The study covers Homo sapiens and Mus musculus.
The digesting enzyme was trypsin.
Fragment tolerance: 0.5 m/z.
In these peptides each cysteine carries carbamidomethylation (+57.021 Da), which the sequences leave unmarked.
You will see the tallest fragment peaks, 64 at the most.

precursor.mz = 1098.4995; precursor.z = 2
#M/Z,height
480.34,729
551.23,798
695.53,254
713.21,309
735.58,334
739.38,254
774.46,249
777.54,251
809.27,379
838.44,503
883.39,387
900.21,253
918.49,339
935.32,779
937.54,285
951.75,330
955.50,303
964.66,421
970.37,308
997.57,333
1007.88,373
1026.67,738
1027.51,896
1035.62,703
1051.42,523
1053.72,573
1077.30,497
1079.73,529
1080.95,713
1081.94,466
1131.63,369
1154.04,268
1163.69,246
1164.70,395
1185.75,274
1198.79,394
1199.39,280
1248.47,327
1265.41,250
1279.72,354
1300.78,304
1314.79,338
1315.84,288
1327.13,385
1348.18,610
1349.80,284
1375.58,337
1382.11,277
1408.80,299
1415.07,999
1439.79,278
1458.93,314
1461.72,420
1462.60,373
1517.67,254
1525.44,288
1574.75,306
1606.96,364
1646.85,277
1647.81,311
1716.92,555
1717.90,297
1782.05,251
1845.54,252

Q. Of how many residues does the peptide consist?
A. It has 19 residues.

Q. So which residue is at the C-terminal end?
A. K, lysine.

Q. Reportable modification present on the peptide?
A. Yes. Reportable: carbamylation on the N-terminus.

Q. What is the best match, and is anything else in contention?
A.
* [Carbamyl]-TLTDEDEADQGGWLAAFWK [high]

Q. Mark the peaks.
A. {"y3": 480.34, "y4": 551.23, "y6": 735.58, "y9": 1035.62, "y10": 1163.69, "y12": 1349.80, "y17++": 970.37, "y18++": 1026.67, "b8": 918.49, "b13": 1461.72, "b14": 1574.75, "b16": 1716.92, "b8-H2O": 900.21, "b13 isotope": 1462.60, "b16 isotope": 1717.90}

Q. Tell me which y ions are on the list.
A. y3, y4, y6, y9, y10, y12, y17 and y18.

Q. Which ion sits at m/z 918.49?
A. m/z 918.49 corresponds to b8, i.e. the first 8 residues (TLTDEDEA), charge 1+.